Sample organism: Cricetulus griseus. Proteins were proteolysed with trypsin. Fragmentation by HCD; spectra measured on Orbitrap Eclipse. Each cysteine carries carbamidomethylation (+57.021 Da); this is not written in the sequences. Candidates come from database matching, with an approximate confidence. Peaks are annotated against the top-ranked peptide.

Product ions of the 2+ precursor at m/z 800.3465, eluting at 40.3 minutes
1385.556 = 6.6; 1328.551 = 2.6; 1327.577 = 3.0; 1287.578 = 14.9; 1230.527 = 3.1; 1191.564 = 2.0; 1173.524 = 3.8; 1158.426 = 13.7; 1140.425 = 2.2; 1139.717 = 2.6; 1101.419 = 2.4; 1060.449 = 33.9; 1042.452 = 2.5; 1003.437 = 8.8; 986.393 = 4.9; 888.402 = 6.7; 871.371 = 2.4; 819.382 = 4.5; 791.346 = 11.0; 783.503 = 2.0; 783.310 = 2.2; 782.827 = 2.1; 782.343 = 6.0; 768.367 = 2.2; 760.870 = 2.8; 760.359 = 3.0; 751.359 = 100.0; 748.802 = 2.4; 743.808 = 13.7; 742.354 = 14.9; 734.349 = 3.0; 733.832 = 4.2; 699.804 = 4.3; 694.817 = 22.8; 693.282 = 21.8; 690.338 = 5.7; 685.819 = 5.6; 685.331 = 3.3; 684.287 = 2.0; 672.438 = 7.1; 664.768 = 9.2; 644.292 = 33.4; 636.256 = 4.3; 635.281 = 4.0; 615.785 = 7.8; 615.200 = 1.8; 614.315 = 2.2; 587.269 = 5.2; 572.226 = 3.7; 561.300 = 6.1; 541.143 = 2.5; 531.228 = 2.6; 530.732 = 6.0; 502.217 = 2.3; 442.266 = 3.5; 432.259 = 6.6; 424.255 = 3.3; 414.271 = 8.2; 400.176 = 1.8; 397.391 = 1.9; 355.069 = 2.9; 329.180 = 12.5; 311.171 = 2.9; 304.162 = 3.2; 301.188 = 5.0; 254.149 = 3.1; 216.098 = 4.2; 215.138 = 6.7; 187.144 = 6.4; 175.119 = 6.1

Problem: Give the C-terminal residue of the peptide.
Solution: Residue: arginine (R).

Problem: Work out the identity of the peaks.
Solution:
175.119	y_1
304.162	y_2
432.259	y_3
561.300	y_4
690.338	y_5
819.382	y_6
986.393	y_7
1101.419	y_8
1158.426	y_9
636.256	y_10++
1328.551	y_11
664.768	y_11++
1385.556	y_12
693.282	y_12++
743.808	y_13++
215.138	b_2
329.180	b_4
442.266	b_5
614.315	b_7
888.402	y_7-H3PO4
1003.437	y_8-H3PO4
502.217	y_8-H3PO4++
1060.449	y_9-H3PO4
1140.425	y_9-H2O
530.732	y_9-H3PO4++
1173.524	y_10-H3PO4
587.269	y_10-H3PO4++
615.785	y_11-H3PO4++
1287.578	y_12-H3PO4
644.292	y_12-H3PO4++
684.287	y_12-H2O++
694.817	y_13-H3PO4++
254.149	b_3-H2O
311.171	b_4-H2O
424.255	b_5-H2O
1327.577	b_13-H3PO4
187.144	a_2
301.188	a_4
414.271	a_5
751.359	prec-H3PO4++
791.346	prec-H2O++
216.098	int TGG

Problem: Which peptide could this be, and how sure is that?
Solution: LTGGLGDS[Phospho]EEEKER (very high)